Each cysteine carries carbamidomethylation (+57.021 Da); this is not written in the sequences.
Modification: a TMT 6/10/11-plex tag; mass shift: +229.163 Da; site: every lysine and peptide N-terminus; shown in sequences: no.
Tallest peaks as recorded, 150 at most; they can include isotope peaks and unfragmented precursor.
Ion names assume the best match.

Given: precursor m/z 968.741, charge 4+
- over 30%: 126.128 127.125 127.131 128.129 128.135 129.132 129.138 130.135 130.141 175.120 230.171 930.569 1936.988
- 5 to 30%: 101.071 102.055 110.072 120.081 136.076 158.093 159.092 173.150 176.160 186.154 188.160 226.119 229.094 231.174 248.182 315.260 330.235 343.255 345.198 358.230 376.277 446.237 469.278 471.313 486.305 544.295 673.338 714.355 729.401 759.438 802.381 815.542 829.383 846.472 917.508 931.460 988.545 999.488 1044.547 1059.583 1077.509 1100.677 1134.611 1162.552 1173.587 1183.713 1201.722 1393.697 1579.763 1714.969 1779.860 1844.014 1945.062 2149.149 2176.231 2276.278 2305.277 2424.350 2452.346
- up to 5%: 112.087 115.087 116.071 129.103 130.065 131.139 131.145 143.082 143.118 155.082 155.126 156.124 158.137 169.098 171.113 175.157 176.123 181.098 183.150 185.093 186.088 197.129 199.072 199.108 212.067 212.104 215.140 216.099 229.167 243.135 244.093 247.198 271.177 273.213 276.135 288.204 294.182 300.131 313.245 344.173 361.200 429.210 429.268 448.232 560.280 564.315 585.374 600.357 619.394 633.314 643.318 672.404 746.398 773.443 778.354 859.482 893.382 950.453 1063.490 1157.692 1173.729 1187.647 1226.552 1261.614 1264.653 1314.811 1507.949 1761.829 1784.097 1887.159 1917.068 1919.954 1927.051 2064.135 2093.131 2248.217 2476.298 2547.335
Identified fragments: y1 +R = 175.120, y4 +PSS = 446.237, y5 +N = 560.280, y7 +AM(ox) = 778.354, y8 +D = 893.382, y10 +GI = 1063.490, y11 +Y = 1226.552, b1 +L = 343.255, b2 +Q = 471.313, b3 +E = 600.357, b4 +E = 729.401, b6 +SD = 931.460, b7 +L = 1044.547, b8 +E = 1173.587, b11 +LAK = 1714.969, b12 +E = 1844.014, b13 +T = 1945.062, b15 +FG = 2149.149, b16 +V = 2248.217, b18 +NN = 2476.298, b19 +A = 2547.335, y1-NH3 = 158.093, y4-NH3 = 429.210, y6-CH4SO = 643.318, y7-CH4SO = 714.355, y8-CH4SO = 829.383, y10-CH4SO = 999.488, y11-CH4SO = 1162.552, y12-CH4SO = 1261.614, b13-H2O = 1927.051, a1 = 315.260, a13 = 1917.068, internal NNA = 300.131, immonium Q = 101.071, immonium E = 102.055, immonium R-NH3 = 112.087, immonium F = 120.081, immonium Y = 136.076, cleaved tag = 230.171, reporter ion = 126.128, reporter ion = 127.125, reporter ion = 127.131, reporter ion = 128.129, reporter ion = 128.135, reporter ion = 129.132, reporter ion = 129.138, reporter ion = 130.135, reporter ion = 130.141, reporter ion = 131.139, reporter ion = 131.145, y1 13C = 176.123, cleaved tag 13C = 231.174
Possible identities: {"LQEESDLELAKETFGVNNAVYGIDAM(ox)NPSSR": 0.98}
Mods: oxidation on M26; Formula: C161[13C]8H269N41[15N]2O58S; Share of listed intensity explained: 63%; Backbone bonds with an ion: 21 of 30; Protein: Eukaryotic translation initiation factor 3 subunit J (EIF3J, O75822); Location: 123-153; Neutral mass: 3870.935 Da; Order not fixed by the main ion series: S5-D6, L9-K11, F14-G15, G22-I23, A25-M26, P28-S30

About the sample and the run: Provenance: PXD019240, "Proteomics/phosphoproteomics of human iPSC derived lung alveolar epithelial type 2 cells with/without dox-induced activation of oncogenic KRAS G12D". The sample was sourced from Homo sapiens. The sample: strain: iPSC line with NKX2-1 GFP and SFTPC tdTomato reporters; material: iPSC-derived alveolar epithelial type 2 cells; genotype: doxycycline-inducible KRAS G12D in AAVS1; extract: whole proteome; tmt mix: doxycycline vs vehicle. Enzymatic digestion was performed using trypsin. Mass spectrometer used: Q Exactive HF-X. The software merged each recognised isotope cluster into one peak at charge 1.